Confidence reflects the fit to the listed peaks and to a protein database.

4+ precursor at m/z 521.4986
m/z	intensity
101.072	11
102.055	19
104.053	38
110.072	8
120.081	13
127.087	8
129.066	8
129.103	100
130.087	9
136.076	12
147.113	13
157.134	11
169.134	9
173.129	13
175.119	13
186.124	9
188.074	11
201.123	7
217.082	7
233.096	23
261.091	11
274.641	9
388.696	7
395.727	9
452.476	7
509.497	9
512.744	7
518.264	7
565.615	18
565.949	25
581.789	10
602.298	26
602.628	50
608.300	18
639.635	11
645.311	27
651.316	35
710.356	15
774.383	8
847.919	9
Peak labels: y1 175.119, y4(2+) 274.641, y6(2+) 388.696, y9(2+) 581.789, y11(2+) 710.356, y12(2+) 774.383, y13(2+) 847.919, y13(3+) 565.615, y14(3+) 608.300, y15(3+) 651.316, b2 261.091, y3-NH3(2+) 188.074, a2 233.096, immonium Q 101.072, immonium E 102.055, immonium M 104.053, immonium F 120.081, y13(3+) isotope 565.949
Candidate sequences:
1) MEQFQKEKEELDRGC(cam)R	99%
Matched intensity: 44%
Protein match: Hsp90 co-chaperone Cdc37 (CDC37, Q16543)
Order not shown by the fragments: K6-E7, K8-E10, L11-D12, R13-C15

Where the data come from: The biological source of the sample is Homo sapiens. The sample: strain: K562; material: cytoplasmic fraction; extract: total protein; method: nanoLC-MS/MS Q Exactive Plus, data-dependent. Proteins were subjected to digestion with trypsin. Fragmentation by HCD.